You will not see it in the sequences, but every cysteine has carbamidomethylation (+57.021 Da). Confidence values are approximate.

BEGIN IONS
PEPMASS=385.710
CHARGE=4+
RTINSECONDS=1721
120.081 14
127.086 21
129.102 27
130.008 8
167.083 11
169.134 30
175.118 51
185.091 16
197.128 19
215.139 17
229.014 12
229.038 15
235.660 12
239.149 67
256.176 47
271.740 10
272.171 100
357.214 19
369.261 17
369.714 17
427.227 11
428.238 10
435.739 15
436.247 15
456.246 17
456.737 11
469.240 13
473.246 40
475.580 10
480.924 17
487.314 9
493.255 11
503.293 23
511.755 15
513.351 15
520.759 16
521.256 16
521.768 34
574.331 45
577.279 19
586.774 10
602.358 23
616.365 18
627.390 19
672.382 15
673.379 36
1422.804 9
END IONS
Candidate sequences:
  VRIEGDNENKLPR | 99%
Molecular formula: C64H110N22O22
Calculated mass: 1538.8165 Da
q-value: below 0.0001
From protein: RNA-binding protein FXR1 (FXR1, P51114)
Position in protein: 316-328
Neutral mass: 1538.811 Da
Order not fixed by the main ion series: N7-E8, K10-L11
Peak assignments: [(120.081, "b2-NH3^2+"), (175.118, "y1"), (239.149, "b2-NH3"), (256.176, "b2"), (272.171, "y2"), (369.261, "b3"), (369.714, "y6-H2O^2+"), (427.227, "y7-NH3^2+"), (435.739, "y7^2+"), (480.924, "y12^3+"), (493.255, "y8^2+"), (513.351, "y4"), (521.768, "y9^2+"), (577.279, "y10-H2O^2+"), (627.390, "y5")]

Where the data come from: The origin of the sample is Homo sapiens. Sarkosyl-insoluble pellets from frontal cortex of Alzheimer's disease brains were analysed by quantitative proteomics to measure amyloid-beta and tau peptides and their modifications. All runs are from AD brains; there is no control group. Cleaved with trypsin. Spectra were recorded on Orbitrap Eclipse using HCD fragmentation.